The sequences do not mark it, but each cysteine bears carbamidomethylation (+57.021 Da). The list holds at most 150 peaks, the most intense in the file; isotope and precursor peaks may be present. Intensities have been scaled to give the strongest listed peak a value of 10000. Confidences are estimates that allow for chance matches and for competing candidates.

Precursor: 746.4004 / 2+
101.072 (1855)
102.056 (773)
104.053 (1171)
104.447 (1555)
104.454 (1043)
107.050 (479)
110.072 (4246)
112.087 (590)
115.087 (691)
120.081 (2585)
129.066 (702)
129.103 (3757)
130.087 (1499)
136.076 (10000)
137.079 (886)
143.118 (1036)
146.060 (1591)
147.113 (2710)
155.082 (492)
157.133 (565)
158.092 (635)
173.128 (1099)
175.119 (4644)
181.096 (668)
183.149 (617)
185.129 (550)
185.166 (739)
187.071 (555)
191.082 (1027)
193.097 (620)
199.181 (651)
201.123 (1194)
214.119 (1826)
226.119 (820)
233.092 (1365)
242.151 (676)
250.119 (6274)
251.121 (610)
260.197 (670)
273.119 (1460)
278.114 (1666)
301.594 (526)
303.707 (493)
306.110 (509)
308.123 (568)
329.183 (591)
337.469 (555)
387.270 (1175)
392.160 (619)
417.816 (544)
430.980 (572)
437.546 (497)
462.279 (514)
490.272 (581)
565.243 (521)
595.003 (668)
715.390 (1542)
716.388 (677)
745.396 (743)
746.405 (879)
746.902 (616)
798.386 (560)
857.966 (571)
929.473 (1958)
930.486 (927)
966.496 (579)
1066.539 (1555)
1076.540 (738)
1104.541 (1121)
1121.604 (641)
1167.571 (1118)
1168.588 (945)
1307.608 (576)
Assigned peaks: 147.113 y1 +K, 260.197 y2 +L, 490.272 b4, 715.390 b6 +PQ, 1104.541 b9 +PYE, 129.103 y1-H2O, 130.087 y1-NH3, 462.279 a4, 746.405 p²⁺, 101.072 imm. Q, 102.056 imm. E, 112.087 imm. R-NH3, 136.076 imm. Y, 137.079 imm. Y M+1, 716.388 b6 M+1, 746.902 p²⁺ M+1
Best match: RYGLPQPYEQLK
Est. probability: 90%
Mods: none
Chemical formula: C69H106N18O19
Calculated monoisotopic mass: 1490.7882 Da
Precursor mass error: -1.3 ppm
Share of listed intensity explained: 31%
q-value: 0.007
Precursor neutral mass: 1490.786 Da

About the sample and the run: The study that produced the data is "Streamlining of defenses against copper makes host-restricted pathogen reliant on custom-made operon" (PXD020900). Material from Bordetella bronchiseptica was analysed. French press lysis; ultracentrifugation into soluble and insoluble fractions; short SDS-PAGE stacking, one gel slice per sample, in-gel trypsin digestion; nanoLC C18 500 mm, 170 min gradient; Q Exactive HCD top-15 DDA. Conditions of this sample: material: cells; medium: Stainer-Scholte medium. Digestion: trypsin. The peptides were measured on Q Exactive.